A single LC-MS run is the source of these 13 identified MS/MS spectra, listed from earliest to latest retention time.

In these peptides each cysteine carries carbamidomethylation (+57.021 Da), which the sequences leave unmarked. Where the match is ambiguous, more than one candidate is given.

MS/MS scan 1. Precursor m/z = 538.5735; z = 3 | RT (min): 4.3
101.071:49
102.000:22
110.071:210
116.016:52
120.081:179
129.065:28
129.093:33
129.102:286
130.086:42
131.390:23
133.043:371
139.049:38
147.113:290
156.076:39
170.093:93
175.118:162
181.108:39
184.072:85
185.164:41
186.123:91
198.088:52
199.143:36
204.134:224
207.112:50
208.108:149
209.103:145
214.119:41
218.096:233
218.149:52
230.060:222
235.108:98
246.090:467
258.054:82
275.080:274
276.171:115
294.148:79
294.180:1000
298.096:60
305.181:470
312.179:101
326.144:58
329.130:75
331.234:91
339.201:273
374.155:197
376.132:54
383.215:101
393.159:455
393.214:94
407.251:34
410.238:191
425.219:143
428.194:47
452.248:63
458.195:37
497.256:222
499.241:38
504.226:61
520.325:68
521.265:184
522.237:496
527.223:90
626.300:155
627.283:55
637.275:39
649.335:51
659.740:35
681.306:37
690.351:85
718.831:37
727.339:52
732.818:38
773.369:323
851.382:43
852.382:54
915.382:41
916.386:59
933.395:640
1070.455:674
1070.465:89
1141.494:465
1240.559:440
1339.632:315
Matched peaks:
y1 +R: 175.118
y2 +H: 312.179
y3 +A: 383.215
y4 +N: 497.256
y5 +E: 626.300
y6 +F: 773.369
y7 +C: 933.395
y8 +H: 1070.455
y9 +A: 1141.494
y10 +V: 1240.559
y11 +V: 1339.632
y12++ +N: 727.339
b2 +CN: 275.080
b6: 681.306
y7-H2O: 915.382
y7-H2O++: 458.195
y12-NH3++: 718.831
b2-NH3: 258.054
b5-NH3: 527.223
a1: 133.043
int. AH-CO: 181.108
int. NV-CO: 186.123
int. VV: 199.143
int. AH: 209.103
int. NV: 214.119
int. HC: 298.096
immonium H: 110.071
immonium F: 120.081
Plausible peptides:
  CNVVAHCFENAHR [0.99]
Mass error: -0.0 ppm

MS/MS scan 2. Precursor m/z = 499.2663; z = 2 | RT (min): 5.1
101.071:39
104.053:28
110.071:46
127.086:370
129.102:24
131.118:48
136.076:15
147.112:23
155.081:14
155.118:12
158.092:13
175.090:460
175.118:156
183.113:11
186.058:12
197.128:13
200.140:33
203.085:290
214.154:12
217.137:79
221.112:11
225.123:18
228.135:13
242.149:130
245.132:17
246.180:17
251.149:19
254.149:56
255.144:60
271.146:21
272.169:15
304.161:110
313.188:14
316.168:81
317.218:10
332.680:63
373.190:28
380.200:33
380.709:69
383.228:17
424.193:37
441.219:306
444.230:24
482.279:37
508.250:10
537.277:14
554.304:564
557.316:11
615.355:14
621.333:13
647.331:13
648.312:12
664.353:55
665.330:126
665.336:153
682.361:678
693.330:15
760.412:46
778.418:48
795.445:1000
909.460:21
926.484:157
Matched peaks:
y1 +R: 175.118
y2 +E: 304.161
y3 +H: 441.219
y4 +L: 554.304
y5 +Q: 682.361
y6 +L: 795.445
y7 +M: 926.484
b2 +AM: 203.085
b3 +L: 316.168
b4 +Q: 444.230
b5 +L: 557.316
y1-NH3: 158.092
y3-NH3: 424.193
y4-NH3: 537.277
y5-H2O: 664.353
y5-NH3: 665.336
y5-H2O++: 332.680
y6-NH3: 778.418
y7-NH3: 909.460
a2: 175.090
int. LQ-CO: 214.154
int. ML-CO: 217.137
int. LQ: 242.149
int. ML: 245.132
int. LH: 251.149
int. MLQ: 373.190
int. QLHE: 508.250
immonium Q: 101.071
immonium M: 104.053
immonium H: 110.071
Plausible peptides:
  AMLQLHER [0.99]
Mass error: +0.6 ppm

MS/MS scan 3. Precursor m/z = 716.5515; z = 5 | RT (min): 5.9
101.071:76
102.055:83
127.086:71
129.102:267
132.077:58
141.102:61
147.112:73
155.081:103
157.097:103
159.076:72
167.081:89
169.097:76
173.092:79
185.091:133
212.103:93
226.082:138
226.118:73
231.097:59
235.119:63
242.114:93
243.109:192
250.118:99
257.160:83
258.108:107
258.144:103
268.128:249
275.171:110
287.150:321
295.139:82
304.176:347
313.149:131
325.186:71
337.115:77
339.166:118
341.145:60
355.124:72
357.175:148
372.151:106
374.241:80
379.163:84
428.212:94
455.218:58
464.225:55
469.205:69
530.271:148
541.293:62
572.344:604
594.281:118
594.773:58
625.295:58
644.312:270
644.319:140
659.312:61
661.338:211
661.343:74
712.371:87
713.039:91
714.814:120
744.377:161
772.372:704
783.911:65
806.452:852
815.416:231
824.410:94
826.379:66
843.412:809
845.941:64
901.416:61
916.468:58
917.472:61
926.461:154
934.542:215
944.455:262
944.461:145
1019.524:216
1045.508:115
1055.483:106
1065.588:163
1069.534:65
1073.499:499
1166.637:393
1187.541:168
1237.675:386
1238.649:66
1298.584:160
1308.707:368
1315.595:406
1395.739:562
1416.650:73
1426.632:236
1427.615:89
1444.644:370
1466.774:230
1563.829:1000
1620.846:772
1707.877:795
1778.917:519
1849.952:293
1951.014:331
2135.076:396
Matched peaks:
y1 +K: 147.112
y2 +Q: 275.171
y3 +V: 374.241
y5 +PT: 572.344
y7 +PH: 806.452
y8 +K: 934.542
y9 +M: 1065.588
y10 +T: 1166.637
y11 +A: 1237.675
y12 +A: 1308.707
y13 +S: 1395.739
y14 +A: 1466.774
y15 +P: 1563.829
y16 +G: 1620.846
y17 +S: 1707.877
y18 +A: 1778.917
y19 +A: 1849.952
y20 +T: 1951.014
y21++ +S: 1019.524
y22 +P: 2135.076
y22+++: 712.371
b2 +FR: 304.176
b4 +PE: 530.271
b5 +N: 644.312
b6 +Q: 772.372
b7 +A: 843.412
b8 +T: 944.461
b9 +E: 1073.499
b10 +N: 1187.541
b10++: 594.281
b11 +Q: 1315.595
b12 +E: 1444.644
y1-H2O: 129.102
y2-H2O: 257.160
y2-NH3: 258.144
y17-NH3++: 845.941
y19-H2O++: 916.468
b2-NH3: 287.150
b7-NH3: 826.379
b8-H2O: 926.461
b8-NH3++: 464.225
b9-H2O: 1055.483
b11-NH3: 1298.584
b12-H2O: 1426.632
b12-NH3: 1427.615
a6: 744.377
a7: 815.416
a9: 1045.508
a12: 1416.650
int. GP-CO: 127.086
int. PA-CO: 141.102
int. GP: 155.081
int. PS-CO: 157.097
int. AS: 159.076
int. PS-H2O: 167.081
int. PA: 169.097
int. AT: 173.092
int. PS: 185.091
int. GPA: 226.118
int. TE: 231.097
int. PH: 235.119
int. SGP: 242.114
int. NQ: 243.109
int. QE: 258.108
int. ASGP: 313.149
int. PEN: 341.145
int. PSTA: 357.175
int. ENQ: 372.151
int. PSTAA: 428.212
int. PENQ: 469.205
immonium Q: 101.071
immonium E: 102.055
Plausible peptides:
  FRPENQATENQEPSTAASGPASAATMKPHPTVQK [0.99]
Mass error: -0.2 ppm

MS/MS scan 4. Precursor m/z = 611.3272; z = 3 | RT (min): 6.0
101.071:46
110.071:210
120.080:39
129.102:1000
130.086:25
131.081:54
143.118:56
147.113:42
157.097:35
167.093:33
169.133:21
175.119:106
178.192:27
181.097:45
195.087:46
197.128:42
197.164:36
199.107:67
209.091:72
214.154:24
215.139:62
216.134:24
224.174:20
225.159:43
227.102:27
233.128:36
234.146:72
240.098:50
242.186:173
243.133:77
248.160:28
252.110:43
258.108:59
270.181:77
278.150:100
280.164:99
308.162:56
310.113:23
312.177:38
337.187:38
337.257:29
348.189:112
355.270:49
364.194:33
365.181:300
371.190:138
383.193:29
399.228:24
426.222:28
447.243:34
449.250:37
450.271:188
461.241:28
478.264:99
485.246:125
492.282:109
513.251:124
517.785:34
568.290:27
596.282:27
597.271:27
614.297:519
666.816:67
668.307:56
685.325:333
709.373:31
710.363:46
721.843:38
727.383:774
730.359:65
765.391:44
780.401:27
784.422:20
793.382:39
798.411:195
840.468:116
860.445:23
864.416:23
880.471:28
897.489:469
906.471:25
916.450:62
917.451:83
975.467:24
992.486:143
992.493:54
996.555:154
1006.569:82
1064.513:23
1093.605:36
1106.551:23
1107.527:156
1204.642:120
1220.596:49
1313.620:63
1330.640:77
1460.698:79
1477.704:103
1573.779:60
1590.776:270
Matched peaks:
y1 +K: 147.113
y2 +S: 234.146
y3 +N: 348.189
y4 +H: 485.246
y5 +E: 614.297
y6 +A: 685.325
y7 +I: 798.411
y9 +GH: 992.493
y10 +D: 1107.527
y11 +I: 1220.596
y13 +EQ: 1477.704
y14 +L: 1590.776
b2 +LK: 242.186
b3 +L: 355.270
b7: 840.468
b8 +G: 897.489
b8++: 449.250
b9++ +H: 517.785
y1-H2O: 129.102
y1-NH3: 130.086
y2-H2O: 216.134
y5-H2O: 596.282
y5-NH3: 597.271
y6-NH3: 668.307
y7-H2O: 780.401
y8-H2O: 917.451
y9-NH3: 975.467
y12-H2O: 1330.640
y13-NH3: 1460.698
y13-H2O++: 730.359
y14-NH3: 1573.779
b2-H2O: 224.174
b2-NH3: 225.159
b3-H2O: 337.257
b3-H2O++: 169.133
b8-NH3: 880.471
int. GH-CO: 167.093
int. GH: 195.087
int. LE-CO: 215.139
int. EQ-H2O: 240.098
int. LE: 243.133
int. HN: 252.110
int. EQ: 258.108
int. DGH: 310.113
int. LEQ: 371.190
immonium Q: 101.071
immonium H: 110.071
Plausible peptides:
  LKLEQIDGHIAEHNSK [0.99]
Mass error: +0.5 ppm
Likely co-fragmented peptide: EPVGILTSNHR, charge 2, m/z 611.83; its peaks: y1 175.119, b2 227.102, y2 312.177, b4 383.193, y3 426.222, y4 513.251, y6 727.383, y9 996.555, y10 1093.605

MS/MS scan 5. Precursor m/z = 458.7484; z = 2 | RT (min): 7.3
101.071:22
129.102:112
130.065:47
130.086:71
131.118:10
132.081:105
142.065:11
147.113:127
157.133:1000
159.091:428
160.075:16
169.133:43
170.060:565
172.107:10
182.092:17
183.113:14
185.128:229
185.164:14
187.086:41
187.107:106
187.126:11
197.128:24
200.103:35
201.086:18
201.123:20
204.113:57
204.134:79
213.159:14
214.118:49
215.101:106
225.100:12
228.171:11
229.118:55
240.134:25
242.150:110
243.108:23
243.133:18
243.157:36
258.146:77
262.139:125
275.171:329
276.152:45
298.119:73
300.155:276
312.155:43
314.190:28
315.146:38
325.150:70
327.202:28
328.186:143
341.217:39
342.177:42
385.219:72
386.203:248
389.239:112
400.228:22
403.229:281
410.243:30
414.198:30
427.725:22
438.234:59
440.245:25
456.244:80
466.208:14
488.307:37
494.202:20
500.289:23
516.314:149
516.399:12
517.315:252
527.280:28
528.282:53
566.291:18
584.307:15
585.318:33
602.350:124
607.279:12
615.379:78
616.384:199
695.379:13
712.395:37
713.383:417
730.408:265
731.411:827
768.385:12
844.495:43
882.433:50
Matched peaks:
y1 +K: 147.113
y2 +E: 276.152
y3 +L: 389.239
y4 +V: 488.307
y5 +N: 602.350
y6 +Q: 730.408
b2 +WQ: 315.146
y1-H2O: 129.102
y1-NH3: 130.086
y2-H2O: 258.146
y5-NH3: 585.318
y6-H2O: 712.395
y6-NH3: 713.383
b2-NH3: 298.119
int. NVL: 327.202
int. QNV: 342.177
int. NVLE: 456.244
immonium Q: 101.071
immonium W: 159.091
Plausible peptides:
  WQNVLEK [0.99]
Mass error: +0.9 ppm

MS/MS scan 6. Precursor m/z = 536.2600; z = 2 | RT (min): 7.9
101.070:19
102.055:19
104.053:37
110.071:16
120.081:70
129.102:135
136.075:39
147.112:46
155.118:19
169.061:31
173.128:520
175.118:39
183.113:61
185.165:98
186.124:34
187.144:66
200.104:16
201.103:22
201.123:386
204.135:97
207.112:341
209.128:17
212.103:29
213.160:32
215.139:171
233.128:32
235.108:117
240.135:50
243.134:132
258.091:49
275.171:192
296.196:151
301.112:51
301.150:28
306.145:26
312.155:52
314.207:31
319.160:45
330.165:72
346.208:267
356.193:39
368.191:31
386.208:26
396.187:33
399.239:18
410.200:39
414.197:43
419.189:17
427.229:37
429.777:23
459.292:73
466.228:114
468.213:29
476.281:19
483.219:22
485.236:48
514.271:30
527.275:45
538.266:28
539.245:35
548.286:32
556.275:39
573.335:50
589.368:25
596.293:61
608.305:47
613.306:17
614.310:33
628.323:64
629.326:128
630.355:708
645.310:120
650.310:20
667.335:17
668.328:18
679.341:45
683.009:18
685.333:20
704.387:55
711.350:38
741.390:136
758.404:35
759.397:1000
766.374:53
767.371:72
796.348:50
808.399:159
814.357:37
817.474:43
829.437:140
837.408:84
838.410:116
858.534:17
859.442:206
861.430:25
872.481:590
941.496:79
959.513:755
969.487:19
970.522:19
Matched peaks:
y1 +K: 147.112
y3 +GD: 319.160
y4 +F: 466.228
y6 +AA: 608.305
y7 +A: 679.341
y8 +S: 766.374
y9 +A: 837.408
b2 +SF: 235.108
b3 +A: 306.145
y1-H2O: 129.102
y3-H2O: 301.150
y9-H2O++: 410.200
a2: 207.112
immonium F: 120.081
Plausible peptides:
  SFASAAAFGDK [0.90]
Mass error: +2.0 ppm

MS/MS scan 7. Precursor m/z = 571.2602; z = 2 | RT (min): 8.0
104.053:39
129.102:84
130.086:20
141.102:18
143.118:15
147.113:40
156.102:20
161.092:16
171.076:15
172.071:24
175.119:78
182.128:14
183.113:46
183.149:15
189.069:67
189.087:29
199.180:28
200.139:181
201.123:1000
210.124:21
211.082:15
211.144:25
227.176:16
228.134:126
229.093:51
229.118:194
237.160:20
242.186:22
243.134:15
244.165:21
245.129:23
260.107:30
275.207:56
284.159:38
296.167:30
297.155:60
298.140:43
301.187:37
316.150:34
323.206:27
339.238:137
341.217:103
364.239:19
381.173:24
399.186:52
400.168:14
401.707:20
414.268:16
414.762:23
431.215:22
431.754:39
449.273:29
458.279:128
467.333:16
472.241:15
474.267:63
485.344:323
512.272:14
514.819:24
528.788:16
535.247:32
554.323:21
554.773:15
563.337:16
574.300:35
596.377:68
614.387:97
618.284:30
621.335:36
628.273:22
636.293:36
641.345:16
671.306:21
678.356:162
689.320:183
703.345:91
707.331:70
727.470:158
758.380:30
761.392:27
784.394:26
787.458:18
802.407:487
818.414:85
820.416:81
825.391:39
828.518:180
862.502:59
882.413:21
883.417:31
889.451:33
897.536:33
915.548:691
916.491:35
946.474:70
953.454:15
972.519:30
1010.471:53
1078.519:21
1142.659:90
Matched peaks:
y1 +R: 175.119
y4 +GLE: 474.267
y5 +F: 621.335
y6 +G: 678.356
y7 +M[+15.9949]: 825.391
y8 +G: 882.413
y9 +A: 953.454
y10 +G: 1010.471
b2 +MG: 189.069
b3 +A: 260.107
y7-CH4SO: 761.392
y8-CH4SO: 818.414
y9-CH4SO: 889.451
y10-CH4SO: 946.474
b5-CH4SO: 400.168
immonium M: 104.053
Plausible peptides:
  MGAGM[+15.9949]GFGLER [0.90]
Mass error: +0.2 ppm

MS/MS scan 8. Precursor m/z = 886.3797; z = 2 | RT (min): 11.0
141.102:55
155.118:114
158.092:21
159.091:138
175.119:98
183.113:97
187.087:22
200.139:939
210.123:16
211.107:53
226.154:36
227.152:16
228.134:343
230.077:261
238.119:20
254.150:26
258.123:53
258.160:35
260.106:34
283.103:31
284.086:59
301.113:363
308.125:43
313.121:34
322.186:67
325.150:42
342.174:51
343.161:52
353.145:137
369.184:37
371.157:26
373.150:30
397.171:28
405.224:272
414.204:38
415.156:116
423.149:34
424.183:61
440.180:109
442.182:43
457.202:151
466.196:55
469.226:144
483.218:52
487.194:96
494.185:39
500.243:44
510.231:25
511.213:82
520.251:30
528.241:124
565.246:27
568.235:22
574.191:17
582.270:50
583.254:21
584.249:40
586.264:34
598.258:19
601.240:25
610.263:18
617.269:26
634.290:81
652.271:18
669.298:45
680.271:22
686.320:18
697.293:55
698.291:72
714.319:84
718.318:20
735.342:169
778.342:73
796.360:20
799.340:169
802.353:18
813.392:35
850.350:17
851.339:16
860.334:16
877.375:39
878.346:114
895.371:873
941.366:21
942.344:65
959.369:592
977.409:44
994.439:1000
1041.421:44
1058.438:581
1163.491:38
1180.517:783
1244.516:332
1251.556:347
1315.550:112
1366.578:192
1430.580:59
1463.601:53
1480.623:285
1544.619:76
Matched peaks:
y1 +R: 175.119
y2 +F: 322.186
y3 +M[+15.9949]: 469.226
y4 +D: 584.249
y5 +N: 698.291
y6 +T: 799.340
y7 +C: 959.369
y8 +V: 1058.438
y9 +W: 1244.516
y10 +A: 1315.550
y11 +D: 1430.580
y12 +N: 1544.619
b2 +NI: 228.134
b3 +N: 342.174
b4 +D: 457.202
b5 +A: 528.241
b6 +W: 714.319
b7 +V: 813.392
y1-NH3: 158.092
y3-CH4SO: 405.224
y4-CH4SO: 520.251
y5-CH4SO: 634.290
y6-CH4SO: 735.342
y7-CH4SO: 895.371
y7-H2O: 941.366
y7-NH3: 942.344
y8-CH4SO: 994.439
y9-CH4SO: 1180.517
y10-CH4SO: 1251.556
y11-CH4SO: 1366.578
y12-CH4SO: 1480.623
b2-H2O: 210.123
b2-NH3: 211.107
b3-NH3: 325.150
b4-NH3: 440.180
b5-H2O: 510.231
b5-NH3: 511.213
b6-NH3: 697.293
b7-NH3: 796.360
a2: 200.139
a5: 500.243
a6: 686.320
p-H2O++: 877.375
int. ND: 230.077
int. AW: 258.123
int. VC: 260.106
int. NDA: 301.113
int. IND: 343.161
int. DAW: 373.150
int. NDAW: 487.194
immonium W: 159.091
Plausible peptides:
  NINDAWVCTNDM[+15.9949]FR [0.99]
Mass error: -0.3 ppm

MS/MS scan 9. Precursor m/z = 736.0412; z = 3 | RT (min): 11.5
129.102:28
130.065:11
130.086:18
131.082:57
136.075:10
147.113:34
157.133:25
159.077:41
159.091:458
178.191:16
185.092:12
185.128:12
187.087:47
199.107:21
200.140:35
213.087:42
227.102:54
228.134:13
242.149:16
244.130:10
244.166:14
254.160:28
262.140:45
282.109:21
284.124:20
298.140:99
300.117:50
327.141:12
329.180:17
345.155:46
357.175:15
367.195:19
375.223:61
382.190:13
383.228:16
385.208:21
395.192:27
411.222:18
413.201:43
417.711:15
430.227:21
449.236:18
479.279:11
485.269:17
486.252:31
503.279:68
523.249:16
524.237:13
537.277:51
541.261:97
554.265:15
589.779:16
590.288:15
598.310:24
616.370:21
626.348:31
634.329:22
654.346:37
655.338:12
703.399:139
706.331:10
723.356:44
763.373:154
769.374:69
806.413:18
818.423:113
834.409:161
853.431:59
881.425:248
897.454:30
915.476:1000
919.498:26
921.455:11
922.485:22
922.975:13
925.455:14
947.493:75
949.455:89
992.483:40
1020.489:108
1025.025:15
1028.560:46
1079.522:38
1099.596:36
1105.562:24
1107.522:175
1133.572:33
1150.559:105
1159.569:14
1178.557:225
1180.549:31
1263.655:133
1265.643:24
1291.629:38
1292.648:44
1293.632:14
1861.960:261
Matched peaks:
y1 +K: 147.113
y2 +D: 262.140
y3 +L: 375.223
y4 +Q: 503.279
y5 +L: 616.370
y6 +S: 703.399
y7 +D: 818.423
y8 +P: 915.476
y9 +L: 1028.560
y10 +A: 1099.596
y17: 1861.960
b2 +SA: 159.077
b3 +W: 345.155
b5 +PR: 598.310
b8 +PGE: 881.425
b10 +PE: 1107.522
b10++: 554.265
b11 +A: 1178.557
b11++: 589.779
b12 +L: 1291.629
y1-H2O: 129.102
y1-NH3: 130.086
y2-H2O: 244.130
y4-H2O: 485.269
y4-NH3: 486.252
y8-H2O++: 449.236
y12-H2O++: 654.346
y17-H2O++: 922.485
y17-NH3++: 922.975
b3-H2O: 327.141
a2: 131.082
a8: 853.431
a10: 1079.522
a11: 1150.559
int. AL-CO: 157.133
int. PD-CO: 185.092
int. AL: 185.128
int. EP-CO: 199.107
int. PD: 213.087
int. EP: 227.102
int. LQ: 242.149
int. PR: 254.160
int. PDS-H2O: 282.109
int. PGE: 284.124
int. PEA: 298.140
int. PDS: 300.117
int. SLQ: 329.180
int. QLD: 357.175
int. PEAL: 411.222
int. LPDS: 413.201
int. PRPGE: 537.277
int. PDSLQ: 541.261
int. PRPGEP: 634.329
immonium W: 159.091
Plausible peptides:
  SAWPRPGEPEALPDSLQLDK [0.99]
Mass error: -2.2 ppm

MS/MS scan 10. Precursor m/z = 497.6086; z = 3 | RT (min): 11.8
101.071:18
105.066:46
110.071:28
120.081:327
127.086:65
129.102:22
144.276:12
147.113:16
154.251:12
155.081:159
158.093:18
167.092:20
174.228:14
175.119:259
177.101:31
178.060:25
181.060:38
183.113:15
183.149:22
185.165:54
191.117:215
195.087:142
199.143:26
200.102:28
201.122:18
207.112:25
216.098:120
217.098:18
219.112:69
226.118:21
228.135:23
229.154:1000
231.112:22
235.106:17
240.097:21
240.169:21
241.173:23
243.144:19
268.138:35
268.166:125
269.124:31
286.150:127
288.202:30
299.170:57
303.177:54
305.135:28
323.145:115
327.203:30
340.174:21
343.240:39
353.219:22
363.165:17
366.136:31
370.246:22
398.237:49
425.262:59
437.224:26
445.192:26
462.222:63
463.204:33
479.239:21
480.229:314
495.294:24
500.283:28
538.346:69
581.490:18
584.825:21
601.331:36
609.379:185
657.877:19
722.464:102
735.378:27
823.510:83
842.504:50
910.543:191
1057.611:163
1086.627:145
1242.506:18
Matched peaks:
y1 +R: 175.119
y2 +L: 288.202
y3 +H: 425.262
y4 +L: 538.346
y5 +A: 609.379
y6 +L: 722.464
y7 +T: 823.510
y8 +S: 910.543
y9 +F: 1057.611
b2 +AF: 219.112
y1-NH3: 158.093
y6-NH3++: 353.219
y10-NH3++: 584.825
a2: 191.117
int. FSQ: 363.165
immonium Q: 101.071
immonium H: 110.071
immonium F: 120.081
Plausible peptides:
  AFSQFSTLALHLR [0.99]
Mass error: -0.1 ppm

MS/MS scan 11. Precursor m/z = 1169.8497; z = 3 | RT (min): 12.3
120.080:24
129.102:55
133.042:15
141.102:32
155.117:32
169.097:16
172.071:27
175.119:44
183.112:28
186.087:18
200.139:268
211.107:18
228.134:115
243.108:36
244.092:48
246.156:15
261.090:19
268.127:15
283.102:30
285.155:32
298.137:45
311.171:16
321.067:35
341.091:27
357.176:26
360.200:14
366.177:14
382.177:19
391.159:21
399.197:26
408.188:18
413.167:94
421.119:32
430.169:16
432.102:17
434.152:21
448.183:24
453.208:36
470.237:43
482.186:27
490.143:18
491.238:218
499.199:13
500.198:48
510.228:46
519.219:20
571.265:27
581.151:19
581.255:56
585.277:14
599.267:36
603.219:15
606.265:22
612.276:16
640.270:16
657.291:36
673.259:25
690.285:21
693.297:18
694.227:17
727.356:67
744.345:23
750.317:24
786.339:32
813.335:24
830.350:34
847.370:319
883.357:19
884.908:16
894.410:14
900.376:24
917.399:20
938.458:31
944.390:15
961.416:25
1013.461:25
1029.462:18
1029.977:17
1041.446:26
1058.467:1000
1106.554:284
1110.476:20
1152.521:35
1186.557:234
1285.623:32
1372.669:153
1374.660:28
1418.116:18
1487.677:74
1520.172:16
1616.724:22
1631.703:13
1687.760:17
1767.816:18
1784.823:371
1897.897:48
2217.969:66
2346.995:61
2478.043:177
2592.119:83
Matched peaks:
y1 +R: 175.119
y2 +A: 246.156
y3 +N: 360.200
y4 +M: 491.238
y5 +D: 606.265
y6 +S: 693.297
y7 +G: 750.317
y8 +P: 847.370
y9 +N: 961.416
y10 +P: 1058.467
y11 +K: 1186.557
y12 +V: 1285.623
y13 +S: 1372.669
y14 +D: 1487.677
y14++: 744.345
y15 +E: 1616.724
y16 +A: 1687.760
y17 +P: 1784.823
y18 +L: 1897.897
y19++ +C: 1029.462
y20 +C: 2217.969
y21 +E: 2346.995
y22 +M: 2478.043
b2 +NI: 228.134
b3 +G: 285.155
b4 +N: 399.197
b5 +A: 470.237
b9: 917.399
b30++: 1631.703
y8-NH3: 830.350
y9-NH3: 944.390
y10-NH3: 1041.446
y11-NH3++: 585.277
y17-NH3: 1767.816
b2-NH3: 211.107
b3-NH3: 268.127
b4-NH3: 382.177
b5-NH3: 453.208
b6-NH3: 510.228
b7-NH3: 657.291
b9-NH3: 900.376
b10-NH3: 1013.461
a2: 200.139
int. PA-CO: 141.102
int. PA: 169.097
int. GN: 172.071
int. NA: 186.087
int. GNA: 243.108
int. NE: 244.092
int. ME: 261.090
int. PAE: 298.137
int. CC: 321.067
int. NEI: 357.176
int. PNPG: 366.177
int. FNE: 391.159
int. PAED: 413.167
int. MEC: 421.119
int. CCL: 434.152
int. GFNE: 448.183
int. PAEDS: 500.198
int. MECC: 581.151
int. PAEDSV: 599.267
immonium F: 120.080
immonium C(cam): 133.042
Plausible peptides:
  NIGNAGFNEIMECCLPAEDSVKPNPGSDMNAR [0.99]
Mass error: -1.4 ppm

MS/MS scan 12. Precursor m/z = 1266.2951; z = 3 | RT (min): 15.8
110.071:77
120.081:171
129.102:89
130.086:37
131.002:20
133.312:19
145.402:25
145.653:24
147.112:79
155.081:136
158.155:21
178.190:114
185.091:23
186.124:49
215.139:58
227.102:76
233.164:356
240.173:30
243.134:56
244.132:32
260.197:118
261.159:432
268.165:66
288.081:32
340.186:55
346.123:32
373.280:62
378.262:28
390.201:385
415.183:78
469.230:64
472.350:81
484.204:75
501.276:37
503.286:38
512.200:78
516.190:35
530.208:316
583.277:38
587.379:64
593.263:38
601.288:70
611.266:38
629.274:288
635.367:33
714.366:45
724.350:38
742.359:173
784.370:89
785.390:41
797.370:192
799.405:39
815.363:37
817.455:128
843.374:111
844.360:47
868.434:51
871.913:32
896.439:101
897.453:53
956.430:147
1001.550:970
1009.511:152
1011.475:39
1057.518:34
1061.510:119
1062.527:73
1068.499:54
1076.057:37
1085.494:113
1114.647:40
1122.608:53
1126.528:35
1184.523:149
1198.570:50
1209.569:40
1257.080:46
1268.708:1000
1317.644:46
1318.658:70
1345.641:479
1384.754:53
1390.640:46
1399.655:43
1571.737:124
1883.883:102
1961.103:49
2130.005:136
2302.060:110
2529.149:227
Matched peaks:
y1 +K: 147.112
y2 +L: 260.197
y3 +I: 373.280
y4 +V: 472.350
y5 +D: 587.379
y9: 1001.550
y9++: 501.276
y10 +L: 1114.647
y12 +PG: 1268.708
b2 +FL: 261.159
b3 +E: 390.201
b4 +L: 503.286
b9: 1061.510
b11 +FH: 1345.641
b13 +PE: 1571.737
b22: 2529.149
y1-H2O: 129.102
y1-NH3: 130.086
b16-NH3: 1883.883
b21-H2O++: 1198.570
a2: 233.164
a11: 1317.644
int. PG: 155.081
int. PS: 185.091
int. GK: 186.124
int. LE-CO: 215.139
int. PE: 227.102
int. LE: 243.134
int. PGL: 268.165
int. DGD: 288.081
int. PEL: 340.186
int. TED: 346.123
int. PSTE: 415.183
int. PELE: 469.230
int. PSTED: 530.208
int. PSTEDV: 629.274
immonium H: 110.071
immonium F: 120.081
a11 13C: 1318.658
Plausible peptides:
  FLELGKEEDFHPELESLDGDLDPGLPSTEDVILK [0.90]
Mass error: +0.4 ppm

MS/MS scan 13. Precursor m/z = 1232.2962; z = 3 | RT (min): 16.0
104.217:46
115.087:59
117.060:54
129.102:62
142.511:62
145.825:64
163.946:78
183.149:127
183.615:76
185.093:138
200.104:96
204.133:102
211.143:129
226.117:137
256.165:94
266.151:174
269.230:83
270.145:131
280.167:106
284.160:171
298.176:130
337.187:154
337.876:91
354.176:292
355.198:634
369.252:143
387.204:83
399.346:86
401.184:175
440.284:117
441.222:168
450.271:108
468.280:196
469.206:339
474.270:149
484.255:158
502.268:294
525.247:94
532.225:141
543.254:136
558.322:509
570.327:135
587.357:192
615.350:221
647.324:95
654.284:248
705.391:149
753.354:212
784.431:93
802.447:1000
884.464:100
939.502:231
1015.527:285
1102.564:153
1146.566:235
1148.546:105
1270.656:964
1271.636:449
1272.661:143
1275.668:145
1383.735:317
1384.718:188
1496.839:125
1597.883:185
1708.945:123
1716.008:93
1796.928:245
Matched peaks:
y2 +GK: 204.133
y6: 558.322
y7 +F: 705.391
y8 +P: 802.447
y9 +H: 939.502
y10 +Y: 1102.564
y12 +PA: 1270.656
y13 +L: 1383.735
y14 +I: 1496.839
y15 +T: 1597.883
b2 +LP: 211.143
b3 +S: 298.176
b5 +VA: 468.280
b6 +F: 615.350
b10: 1015.527
b11 +M: 1146.566
y1-H2O: 129.102
y8-H2O: 784.431
b3-H2O: 280.167
b5-H2O: 450.271
a2: 183.149
a5: 440.284
a6: 587.357
int. PS: 185.093
int. AQ: 200.104
int. PQ: 226.117
int. PSV-H2O: 266.151
int. PTA: 270.145
int. PSV: 284.160
int. PQQ: 354.176
int. PSVA: 355.198
int. PTAM: 401.184
int. PQQD: 469.206
int. PSVAF: 502.268
int. PTAMM: 532.225
int. PQQDGQ: 654.284
Plausible peptides:
  LPSVAFPTAMMPQQDGQVAQTILPAYHPFPASVGK [0.90]
Mass error: -0.5 ppm

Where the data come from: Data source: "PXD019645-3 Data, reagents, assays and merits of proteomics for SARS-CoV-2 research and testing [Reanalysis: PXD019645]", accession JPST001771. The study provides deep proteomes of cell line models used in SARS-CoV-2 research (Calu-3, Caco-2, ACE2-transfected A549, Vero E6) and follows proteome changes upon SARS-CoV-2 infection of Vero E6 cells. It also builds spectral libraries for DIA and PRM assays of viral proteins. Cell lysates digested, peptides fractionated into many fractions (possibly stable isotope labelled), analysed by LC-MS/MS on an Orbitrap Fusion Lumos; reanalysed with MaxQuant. Recorded for this sample: material: cells. Proteins were subjected to digestion with trypsin. The measurements were made on Orbitrap Fusion Lumos.